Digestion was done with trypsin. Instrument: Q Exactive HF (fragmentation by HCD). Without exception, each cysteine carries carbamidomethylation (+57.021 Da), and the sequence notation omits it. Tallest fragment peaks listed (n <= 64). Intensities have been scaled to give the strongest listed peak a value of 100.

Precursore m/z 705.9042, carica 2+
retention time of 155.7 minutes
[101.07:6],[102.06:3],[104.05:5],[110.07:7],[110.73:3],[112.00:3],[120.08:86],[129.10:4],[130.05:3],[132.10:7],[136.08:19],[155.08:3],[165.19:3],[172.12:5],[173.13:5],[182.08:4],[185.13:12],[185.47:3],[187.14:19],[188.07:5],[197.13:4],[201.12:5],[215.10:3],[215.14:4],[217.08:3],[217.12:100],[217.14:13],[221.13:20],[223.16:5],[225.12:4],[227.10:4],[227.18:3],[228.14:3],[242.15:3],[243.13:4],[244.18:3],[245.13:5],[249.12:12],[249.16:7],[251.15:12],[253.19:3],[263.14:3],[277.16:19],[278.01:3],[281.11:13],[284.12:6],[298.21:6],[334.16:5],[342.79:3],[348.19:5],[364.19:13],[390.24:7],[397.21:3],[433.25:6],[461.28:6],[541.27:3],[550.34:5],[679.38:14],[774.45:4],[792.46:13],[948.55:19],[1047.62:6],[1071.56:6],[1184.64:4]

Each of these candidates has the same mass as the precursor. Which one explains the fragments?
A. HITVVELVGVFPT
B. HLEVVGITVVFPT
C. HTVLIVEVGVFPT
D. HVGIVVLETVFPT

A, peptide HITVVELVGVFPT. Per candidate, the matched b and y ions number 8 for A, 5 for B, 5 for C and 4 for D.

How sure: 99%
Peaks accounted for: {"102.06": "y1-H2O", "110.07": "H immonium", "120.08": "F immonium", "173.13": "internal TV-CO", "187.14": "internal IT-CO", "197.13": "internal IT-H2O", "201.12": "internal TV", "215.14": "internal IT", "217.12": "y2", "223.16": "a2", "225.12": "internal EL-H2O", "243.13": "internal EL", "245.13": "internal FP", "251.15": "b2", "364.19": "y3", "433.25": "b4-H2O", "550.34": "b5", "679.38": "b6", "774.45": "b7-H2O", "792.46": "b7", "948.55": "b9", "1047.62": "b10"}